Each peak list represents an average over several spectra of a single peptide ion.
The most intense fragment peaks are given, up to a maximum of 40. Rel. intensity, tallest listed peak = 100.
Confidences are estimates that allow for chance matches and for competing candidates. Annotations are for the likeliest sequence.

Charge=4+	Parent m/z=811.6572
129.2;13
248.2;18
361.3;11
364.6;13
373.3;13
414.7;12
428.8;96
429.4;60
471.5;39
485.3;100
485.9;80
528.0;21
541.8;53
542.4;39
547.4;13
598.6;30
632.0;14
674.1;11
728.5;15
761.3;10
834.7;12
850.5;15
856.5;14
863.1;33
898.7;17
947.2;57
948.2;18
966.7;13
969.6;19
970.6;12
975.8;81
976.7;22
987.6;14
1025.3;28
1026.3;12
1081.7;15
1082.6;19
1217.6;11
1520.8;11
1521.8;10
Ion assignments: y2 +TK 248.2; y3 +L 361.3; y4 +W 547.4; y7 +SSE 850.5; y8 +H 987.6; y10 +TE 1217.6; y11++ +E 674.1; y13 +SS 1520.8; y14++ +F 834.7; y15++ +G 863.1; y16++ +A 898.7; y17++ +P 947.2; y17+++ 632.0; y18++ +G 975.8; y19++ +V 1025.3; y20++ +L 1081.7; b6 728.5; b7 +Q 856.5; b7++ 428.8; b8 +L 969.6; b8++ 485.3; b9 +I 1082.6; b9++ 541.8; b10++ +L 598.6; y1-H2O 129.2; y18-H2O++ 966.7; y13 isotope 1521.8
Possible sequences: {"HPEHVQQLILVGPAGFSSETEHSSEWLTK": "high, 99%"}
Modifications: none
Share of listed intensity explained: 68%
Bond coverage: 18 of 28

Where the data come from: Species: Zea mays. Fragmentation was done with HCD. Low-resolution MS/MS; allow 0.5 m/z on fragment masses.